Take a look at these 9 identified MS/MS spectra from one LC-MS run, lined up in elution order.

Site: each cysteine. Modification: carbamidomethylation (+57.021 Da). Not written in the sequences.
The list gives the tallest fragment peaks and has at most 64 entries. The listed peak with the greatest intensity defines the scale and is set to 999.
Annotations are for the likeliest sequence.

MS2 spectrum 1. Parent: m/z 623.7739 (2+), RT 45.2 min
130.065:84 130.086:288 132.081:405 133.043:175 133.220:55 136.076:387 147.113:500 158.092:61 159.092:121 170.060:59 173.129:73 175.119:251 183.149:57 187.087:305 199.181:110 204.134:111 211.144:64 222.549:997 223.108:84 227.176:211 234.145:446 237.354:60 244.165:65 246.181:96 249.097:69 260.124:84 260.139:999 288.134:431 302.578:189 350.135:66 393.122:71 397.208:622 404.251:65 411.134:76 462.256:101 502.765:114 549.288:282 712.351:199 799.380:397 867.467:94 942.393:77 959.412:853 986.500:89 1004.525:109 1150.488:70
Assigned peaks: 147.113 y1 +K, 246.181 y2 +V, 462.256 y4 +SE, 549.288 y5 +S, 712.351 y6 +Y, 799.380 y7 +S, 959.412 y8 +C, 288.134 b2 +TW, 130.086 y1-NH3, 942.393 y8-NH3, 260.139 a2, 393.122 int. CSY-H2O, 411.134 int. CSY, 133.043 imm C(cam), 136.076 imm Y, 159.092 imm W
ID: TWCSYSSEVK - secure, 99%

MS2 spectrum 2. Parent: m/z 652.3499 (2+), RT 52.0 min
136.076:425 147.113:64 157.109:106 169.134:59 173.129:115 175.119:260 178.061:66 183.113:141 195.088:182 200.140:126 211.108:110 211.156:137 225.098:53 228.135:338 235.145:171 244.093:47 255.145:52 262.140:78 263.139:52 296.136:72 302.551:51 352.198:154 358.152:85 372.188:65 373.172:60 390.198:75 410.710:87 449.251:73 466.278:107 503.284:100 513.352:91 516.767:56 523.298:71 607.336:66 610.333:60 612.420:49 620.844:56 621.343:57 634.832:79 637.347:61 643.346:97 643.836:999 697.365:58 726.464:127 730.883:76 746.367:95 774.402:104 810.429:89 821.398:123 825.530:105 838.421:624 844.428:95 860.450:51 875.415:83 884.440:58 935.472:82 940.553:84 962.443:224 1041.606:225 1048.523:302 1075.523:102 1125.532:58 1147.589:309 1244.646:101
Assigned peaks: 175.119 y1 +R, 466.278 y4 +PPP, 523.298 y5 +G, 610.333 y6 +S, 697.365 y7 +S, 844.428 y8 +F, 1048.523 y10 +GF, 1147.589 y11 +V, 607.336 b5, 838.421 b8 +SSG, 935.472 b9 +P, 516.767 b10 2+ +P, 157.109 y1-H2O, 255.145 y2-NH3, 352.198 y3-NH3, 449.251 y4-NH3, 821.398 b8-NH3, 410.710 b8-H2O 2+, 810.429 a8, 643.346 precursor-H2O 2+, 643.836 precursor-NH3 2+
ID: RVGFFSSGPPPR - secure, 99%

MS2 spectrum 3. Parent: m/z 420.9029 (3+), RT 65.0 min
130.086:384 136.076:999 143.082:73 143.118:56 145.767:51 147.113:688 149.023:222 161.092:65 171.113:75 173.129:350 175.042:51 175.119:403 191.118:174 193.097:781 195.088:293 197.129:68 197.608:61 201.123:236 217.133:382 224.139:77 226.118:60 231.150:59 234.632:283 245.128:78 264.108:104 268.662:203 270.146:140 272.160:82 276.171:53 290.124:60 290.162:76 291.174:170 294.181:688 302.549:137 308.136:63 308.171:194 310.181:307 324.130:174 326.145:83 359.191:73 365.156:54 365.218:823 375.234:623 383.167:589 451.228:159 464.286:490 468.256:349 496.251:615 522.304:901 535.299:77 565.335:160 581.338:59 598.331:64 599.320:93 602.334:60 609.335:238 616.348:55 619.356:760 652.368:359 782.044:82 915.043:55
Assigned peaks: 147.113 y1 +K, 294.181 y2 +F, 365.218 y3 +A, 464.286 y4 +V, 565.335 y5 +T, 652.368 y6 +S, 326.145 b3 +STH, 383.167 b4 +G, 496.251 b5 +L, 609.335 b6 +L, 130.086 y1-NH3, 276.171 y2-H2O, 308.136 b3-H2O, 365.156 b4-H2O, 161.092 a2, 468.256 a5, 581.338 a6, 272.160 int. TVA, 308.171 int. HGL, 359.191 int. STVA
ID: STHGLLSTVAFK - secure, 99%

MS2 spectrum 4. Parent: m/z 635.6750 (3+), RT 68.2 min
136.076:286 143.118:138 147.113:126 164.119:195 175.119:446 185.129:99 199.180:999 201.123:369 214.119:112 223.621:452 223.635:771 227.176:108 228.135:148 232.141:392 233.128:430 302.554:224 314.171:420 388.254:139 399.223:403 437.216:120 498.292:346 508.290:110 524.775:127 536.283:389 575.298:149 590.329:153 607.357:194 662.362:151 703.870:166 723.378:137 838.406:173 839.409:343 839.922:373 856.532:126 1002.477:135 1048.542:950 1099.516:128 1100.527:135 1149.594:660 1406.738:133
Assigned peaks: 147.113 y1 +K, 723.378 y6, 838.406 y7 +D, 1048.542 y9 +PI, 524.775 y9 2+, 1149.594 y10 +T, 575.298 y10 2+, 1406.738 y13 +SGI, 703.870 y13 2+, 839.922 y16 2+ +SGQ, 227.176 b2 +LL, 199.180 a2
ID: LLSGQSGITPIDRFDASK - probable, 90%

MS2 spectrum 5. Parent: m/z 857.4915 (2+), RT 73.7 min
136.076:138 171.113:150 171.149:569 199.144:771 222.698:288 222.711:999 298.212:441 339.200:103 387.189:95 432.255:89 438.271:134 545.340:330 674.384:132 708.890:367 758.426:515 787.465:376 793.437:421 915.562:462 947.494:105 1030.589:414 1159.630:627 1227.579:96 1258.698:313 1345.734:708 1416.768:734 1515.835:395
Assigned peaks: 432.255 y4, 545.340 y5 +I, 674.384 y6 +E, 787.465 y7 +L, 915.562 y8 +K, 1030.589 y9 +D, 1159.630 y10 +E, 1258.698 y11 +V, 1345.734 y12 +S, 1416.768 y13 +A, 708.890 y13 2+, 1515.835 y14 +V, 758.426 y14 2+, 199.144 b2 +VV, 298.212 b3 +V, 438.271 b5-H2O, 171.149 a2, 171.113 int. VA, 387.189 int. ASVE
ID: VVVASVEDKLEIVASR - secure, 99%

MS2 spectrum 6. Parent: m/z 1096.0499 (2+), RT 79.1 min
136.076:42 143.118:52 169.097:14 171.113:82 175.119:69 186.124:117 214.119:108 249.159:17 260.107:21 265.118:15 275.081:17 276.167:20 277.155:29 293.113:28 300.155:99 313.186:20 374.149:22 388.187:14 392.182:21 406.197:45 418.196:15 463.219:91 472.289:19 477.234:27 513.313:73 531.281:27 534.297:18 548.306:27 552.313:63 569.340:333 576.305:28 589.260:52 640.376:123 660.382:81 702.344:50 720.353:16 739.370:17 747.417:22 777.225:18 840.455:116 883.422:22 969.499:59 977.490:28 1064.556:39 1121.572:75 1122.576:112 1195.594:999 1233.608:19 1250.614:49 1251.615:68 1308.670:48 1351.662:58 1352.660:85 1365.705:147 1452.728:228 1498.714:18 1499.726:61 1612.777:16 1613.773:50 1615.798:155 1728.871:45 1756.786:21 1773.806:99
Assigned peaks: 175.119 y1 +R, 276.167 y2 +T, 472.289 y4 +PV, 569.340 y5 +P, 640.376 y6 +A, 840.455 y8 +AE, 969.499 y9 +E, 1195.594 y11 +PE, 1308.670 y12 +I, 1365.705 y13 +G, 1452.728 y14 +S, 1615.798 y15 +Y, 1728.871 y16 +L, 171.113 b2 +AV, 300.155 b3 +E, 463.219 b4 +Y, 576.305 b5 +L, 739.370 b6 +Y, 883.422 b8 +SG, 552.313 y5-NH3, 143.118 a2, 548.306 a5, 169.097 int. AP, 249.159 int. YL-CO, 265.118 int. EY-CO, 277.155 int. YL, 293.113 int. EY, 388.187 int. EYL-H2O, 392.182 int. VEY, 406.197 int. EYL, 136.076 imm Y
ID: AVEYLYSGIPEEAEAPPVTR - secure, 99%

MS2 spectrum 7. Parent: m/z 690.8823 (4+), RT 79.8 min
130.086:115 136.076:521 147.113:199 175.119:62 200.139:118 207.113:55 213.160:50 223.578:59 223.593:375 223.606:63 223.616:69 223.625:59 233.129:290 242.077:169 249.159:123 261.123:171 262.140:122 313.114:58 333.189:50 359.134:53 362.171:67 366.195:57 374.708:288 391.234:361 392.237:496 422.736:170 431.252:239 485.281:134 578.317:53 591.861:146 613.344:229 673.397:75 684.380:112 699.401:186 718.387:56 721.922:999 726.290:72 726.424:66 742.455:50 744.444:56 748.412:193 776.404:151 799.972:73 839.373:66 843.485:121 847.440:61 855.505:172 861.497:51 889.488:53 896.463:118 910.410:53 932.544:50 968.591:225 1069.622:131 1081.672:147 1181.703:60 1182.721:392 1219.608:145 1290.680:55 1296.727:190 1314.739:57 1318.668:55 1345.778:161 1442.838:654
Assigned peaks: 147.113 y1 +K, 262.140 y2 +D, 699.401 y7, 855.505 y8 +R, 968.591 y9 +I, 1081.672 y10 +I, 1182.721 y11 +T, 591.861 y11 2+, 1345.778 y12 +Y, 673.397 y12 2+, 1442.838 y13 +P, 721.922 y13 2+, 799.972 y15 2+ +GV, 843.485 y16 2+ +S, 485.281 b4, 613.344 b5 +Q, 776.404 b6 +Y, 889.488 b7 +L, 1219.608 b11, 1318.668 b12 +V, 130.086 y1-NH3, 748.412 a6, 861.497 a7, 1290.680 a12, 200.139 int. KA, 233.129 int. PY-CO, 261.123 int. PY, 362.171 int. PYT, 744.444 int. PYTIIR, 136.076 imm Y
ID: RKAEQYLADSGVPYTIIRPGGLLDK - secure, 99%

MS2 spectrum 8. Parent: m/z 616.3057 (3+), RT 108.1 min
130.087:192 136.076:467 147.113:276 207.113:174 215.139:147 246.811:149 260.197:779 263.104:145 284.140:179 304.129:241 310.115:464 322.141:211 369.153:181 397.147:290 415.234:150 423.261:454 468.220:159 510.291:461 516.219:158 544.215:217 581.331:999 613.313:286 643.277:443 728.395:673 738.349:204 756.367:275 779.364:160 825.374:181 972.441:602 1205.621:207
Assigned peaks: 147.113 y1 +K, 260.197 y2 +L, 423.261 y3 +Y, 510.291 y4 +S, 581.331 y5 +A, 728.395 y6 +F, 544.215 b5, 643.277 b6 +V, 322.141 b6 2+, 756.367 b7 +L, 972.441 b9 +TD, 130.087 y1-NH3, 738.349 b7-H2O, 207.113 a2, 516.219 a5, 215.139 int. LT, 263.104 int. DF, 310.115 int. DGH, 397.147 int. SDGH, 136.076 imm Y
ID: FSDGHVLTDFFASYLK - secure, 99%

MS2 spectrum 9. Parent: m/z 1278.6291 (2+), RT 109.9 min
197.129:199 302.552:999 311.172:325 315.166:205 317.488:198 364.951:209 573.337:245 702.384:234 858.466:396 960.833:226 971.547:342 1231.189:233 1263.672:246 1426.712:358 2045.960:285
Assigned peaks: 573.337 y5, 702.384 y6 +E, 858.466 y8 +GV, 971.547 y9 +L, 1263.672 y11 +EY, 1426.712 y12 +Y, 2045.960 y17, 315.166 b3 +SIN, 197.129 int. PV, 311.172 int. NPV
ID: SINPVFEEDVYEYLGVENAIQK - probable, 90%

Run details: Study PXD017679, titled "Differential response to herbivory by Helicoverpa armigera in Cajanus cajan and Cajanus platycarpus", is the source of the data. Sample: Cajanus cajan. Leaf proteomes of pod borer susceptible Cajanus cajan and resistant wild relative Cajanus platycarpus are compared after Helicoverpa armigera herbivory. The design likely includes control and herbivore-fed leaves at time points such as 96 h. Conditions of this sample: material: leaf. enzyme=trypsin. Mass spectrometer: Q Exactive HF.